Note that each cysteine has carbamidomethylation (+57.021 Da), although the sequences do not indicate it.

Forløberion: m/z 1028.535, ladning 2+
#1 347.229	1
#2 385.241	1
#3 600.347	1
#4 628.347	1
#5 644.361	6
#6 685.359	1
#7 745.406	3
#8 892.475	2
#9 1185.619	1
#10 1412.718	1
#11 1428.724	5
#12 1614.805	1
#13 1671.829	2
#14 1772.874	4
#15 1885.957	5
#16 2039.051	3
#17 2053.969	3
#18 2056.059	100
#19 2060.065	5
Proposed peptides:
1. GIITGWGWGVHFTPAESLK 0.99
Mods: none | Elemental formula: C98H142N24O25 | Bond coverage: 11 of 18 | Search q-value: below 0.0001
Interpreted peaks:
347.229,y3
385.241,b4
600.347,a6
628.347,b6
644.361,y6
685.359,b7
745.406,y7
892.475,y8
1185.619,y11
1412.718,b13
1428.724,y13
1614.805,y14
1671.829,y15
1772.874,y16
1885.957,y17
2056.059,prec

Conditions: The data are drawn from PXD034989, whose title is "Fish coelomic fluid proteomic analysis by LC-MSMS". Protease: trypsin. What were the spectra measured on? timsTOF Pro.